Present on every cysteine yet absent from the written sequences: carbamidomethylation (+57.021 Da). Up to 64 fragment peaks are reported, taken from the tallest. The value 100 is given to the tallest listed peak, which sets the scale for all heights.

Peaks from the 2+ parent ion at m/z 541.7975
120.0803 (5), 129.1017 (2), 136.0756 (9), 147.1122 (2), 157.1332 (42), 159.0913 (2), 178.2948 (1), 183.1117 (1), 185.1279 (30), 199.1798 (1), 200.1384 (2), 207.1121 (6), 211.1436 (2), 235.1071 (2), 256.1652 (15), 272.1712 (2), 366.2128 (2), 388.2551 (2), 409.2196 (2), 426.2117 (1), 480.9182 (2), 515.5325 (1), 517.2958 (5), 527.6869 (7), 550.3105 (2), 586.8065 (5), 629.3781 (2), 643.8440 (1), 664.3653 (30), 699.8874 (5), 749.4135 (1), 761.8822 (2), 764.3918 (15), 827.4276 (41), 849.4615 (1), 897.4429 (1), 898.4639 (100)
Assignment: ALAYFEQLK
Probability: 99%
Monoisotopic mass: 1081.5808 Da
From protein: Exportin-T (Xpot, Q9CRT8)
Organism: Mus musculus
Ion assignments: [(120.0803, "immonium F"), (129.1017, "y1-H2O"), (136.0756, "immonium Y"), (147.1122, "y1"), (157.1332, "a2"), (185.1279, "b2"), (207.1121, "int AY-CO"), (235.1071, "int AY"), (256.1652, "b3"), (388.2551, "y3"), (517.2958, "y4"), (664.3653, "y5"), (827.4276, "y6"), (898.4639, "y7")]

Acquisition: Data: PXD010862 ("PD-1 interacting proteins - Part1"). Sample organism: Mus musculus. Sample conditions: material: CD4+ effector T cells; extract: Strep-Tactin affinity purification of PD-1 complexes. The protease here was trypsin. Measured on Orbitrap Fusion Lumos. Processing: isotope clusters collapsed and converted to charge 1; other peaks left as measured.